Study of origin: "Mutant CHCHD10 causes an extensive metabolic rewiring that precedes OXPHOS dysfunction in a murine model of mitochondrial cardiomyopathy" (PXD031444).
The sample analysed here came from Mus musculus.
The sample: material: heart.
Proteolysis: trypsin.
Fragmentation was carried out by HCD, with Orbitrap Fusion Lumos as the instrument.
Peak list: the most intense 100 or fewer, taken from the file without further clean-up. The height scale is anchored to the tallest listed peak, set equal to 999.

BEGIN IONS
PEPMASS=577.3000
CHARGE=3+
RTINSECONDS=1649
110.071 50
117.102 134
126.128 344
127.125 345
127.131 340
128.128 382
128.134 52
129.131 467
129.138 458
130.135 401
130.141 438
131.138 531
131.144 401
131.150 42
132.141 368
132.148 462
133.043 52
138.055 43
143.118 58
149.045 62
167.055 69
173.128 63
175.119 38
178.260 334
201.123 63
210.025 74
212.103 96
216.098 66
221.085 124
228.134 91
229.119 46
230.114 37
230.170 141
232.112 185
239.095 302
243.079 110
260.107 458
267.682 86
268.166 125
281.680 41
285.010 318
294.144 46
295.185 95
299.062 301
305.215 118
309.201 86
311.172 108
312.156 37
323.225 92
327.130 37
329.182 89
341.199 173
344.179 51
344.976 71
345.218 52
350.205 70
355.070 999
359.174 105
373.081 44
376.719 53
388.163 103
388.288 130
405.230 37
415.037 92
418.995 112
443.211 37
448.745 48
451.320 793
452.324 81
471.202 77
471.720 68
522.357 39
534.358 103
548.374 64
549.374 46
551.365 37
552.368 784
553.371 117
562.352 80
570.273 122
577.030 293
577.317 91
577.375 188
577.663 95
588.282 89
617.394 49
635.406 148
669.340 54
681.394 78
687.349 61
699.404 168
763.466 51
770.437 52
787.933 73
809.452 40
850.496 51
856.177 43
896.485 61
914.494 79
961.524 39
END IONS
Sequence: VC(cam)VQTVESGAM(ox)TK(tmtpro) (99%)
Mods: carbamidomethylation on C2, oxidation on M11 and a TMTpro tag on K13 | Molecular formula: C65[13C]7H125N17[15N]2O25S2 | Calculated mass: 1728.8711 Da | Matched intensity: 62% | Bond coverage: 9 of 12 | Source protein: Isocitrate dehydrogenase [NADP], mitochondrial (Idh2, P54071) | Residues: 401-413 | Organism: Mus musculus | Observed mass: 1728.878 Da
Fragment assignments: 451.320 y1, 552.368 y2, 699.404 y3, 350.205 y3^2, 770.437 y4, 914.494 y6, 260.107 b2, 359.174 b3, 588.282 b5, 687.349 b6, 534.358 y2-H2O, 267.682 y2-H2O^2, 635.406 y3-CH4SO, 681.394 y3-H2O, 341.199 y3-H2O^2, 376.719 y4-H2O^2, 763.466 y5-CH4SO, 809.452 y5-H2O, 405.230 y5-H2O^2, 850.496 y6-CH4SO, 896.485 y6-H2O, 448.745 y6-H2O^2, 570.273 b5-H2O, 669.340 b6-H2O, 232.112 a2, 216.098 int SGA, 311.172 int VQT-H2O, 329.182 int VQT, 388.163 int C(cam)VQ, 133.043 Imm-C(cam), 305.215 intact tag, 126.128 reporter ion, 127.125 reporter ion, 127.131 reporter ion, 128.128 reporter ion, 128.134 reporter ion, 129.131 reporter ion, 129.138 reporter ion, 130.135 reporter ion, 130.141 reporter ion, 131.138 reporter ion, 131.144 reporter ion, 131.150 reporter ion, 132.141 reporter ion, 132.148 reporter ion, 452.324 y1 iso1, 553.371 y2 iso1